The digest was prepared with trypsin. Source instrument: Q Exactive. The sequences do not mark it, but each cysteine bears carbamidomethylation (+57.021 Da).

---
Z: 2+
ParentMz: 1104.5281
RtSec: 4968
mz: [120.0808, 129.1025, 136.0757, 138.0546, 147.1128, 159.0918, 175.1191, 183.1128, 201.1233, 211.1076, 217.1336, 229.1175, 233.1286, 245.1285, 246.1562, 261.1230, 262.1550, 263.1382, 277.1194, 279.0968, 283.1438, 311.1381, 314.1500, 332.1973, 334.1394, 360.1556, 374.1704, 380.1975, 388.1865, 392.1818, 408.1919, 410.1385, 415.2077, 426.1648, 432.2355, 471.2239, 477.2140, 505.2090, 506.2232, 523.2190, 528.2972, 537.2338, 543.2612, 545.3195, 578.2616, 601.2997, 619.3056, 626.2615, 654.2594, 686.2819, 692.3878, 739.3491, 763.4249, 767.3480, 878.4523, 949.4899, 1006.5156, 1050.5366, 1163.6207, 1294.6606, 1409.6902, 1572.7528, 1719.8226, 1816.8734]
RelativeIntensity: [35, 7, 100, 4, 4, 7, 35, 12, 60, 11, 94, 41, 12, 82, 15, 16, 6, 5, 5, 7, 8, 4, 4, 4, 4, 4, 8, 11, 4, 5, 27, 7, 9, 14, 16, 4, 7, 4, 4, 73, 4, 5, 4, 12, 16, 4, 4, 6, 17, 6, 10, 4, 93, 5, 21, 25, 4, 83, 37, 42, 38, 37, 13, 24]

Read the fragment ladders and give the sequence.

Since the precursor at m/z 1104.5281 has charge 2+, its neutral mass is 2207.042 Da.

y series, reading in from the C-terminus, initial value water plus a proton (19.018):
y1 175.1191: +156.1013 = R
y2 246.1562: +71.0371 = A
y3 432.2355: +186.0793 = W
y4 545.3195: +113.0840 = L/I
y5 692.3878: +147.0683 = F
y6 763.4249: +71.0371 = A
y7 878.4523: +115.0274 = D
y8 949.4899: +71.0376 = A
y9 1050.5366: +101.0467 = T
y10 1163.6207: +113.0841 = L/I
y11 1294.6606: +131.0399 = M
y12 1409.6902: +115.0296 = D
y13 1572.7528: +163.0626 = Y
y14 1719.8226: +147.0698 = F
y15 1816.8734: +97.0508 = P
Spacing between the final y ion and MH+: 391.18 = a stretch that the mass alone does not identify

b ladder from the N-terminus, baseline proton = 1.007:
b2 229.1175: +228.1102 = a gap, perhaps D + L/I, or E + V, or M + P
b3 392.1818: +163.0643 = Y

So far the sequence reads [gap 228.1102]YPFYDMLTADAFLWAR, with masses in place of the unread parts. Read L as L or I.

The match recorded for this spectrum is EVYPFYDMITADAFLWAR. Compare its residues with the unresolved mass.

228.1102 Da is EV, whose residues add up to 228.111.
Its calculated mass is 2207.040 Da, and the precursor gives 2207.042.

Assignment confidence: very high
Labelled peaks:
- 175.1191: y1
- 246.1562: y2
- 432.2355: y3
- 545.3195: y4
- 692.3878: y5
- 763.4249: y6
- 878.4523: y7
- 949.4899: y8
- 1050.5366: y9
- 1163.6207: y10
- 1294.6606: y11
- 1409.6902: y12
- 1572.7528: y13
- 1719.8226: y14
- 1816.8734: y15
- 229.1175: b2
- 392.1818: b3
- 415.2077: y3-NH3
- 528.2972: y4-NH3
- 211.1076: b2-H2O
- 374.1704: b3-H2O
- 471.2239: b4-H2O
- 201.1233: a2
- 217.1336: PF-CO internal
- 233.1286: YP-CO internal
- 245.1285: PF internal
- 261.1230: YP internal
- 263.1382: VY internal
- 279.0968: YD internal
- 283.1438: FY-CO internal
- 311.1381: FY internal
- 332.1973: AFL internal
- 334.1394: DAF internal
- 408.1919: YPF internal
- 410.1385: YDM internal
- 426.1648: FYD internal
- 523.2190: PFYD internal
- 654.2594: PFYDM internal
- 767.3480: PFYDMI internal
- 120.0808: immonium F
- 136.0757: immonium Y
- 159.0918: immonium W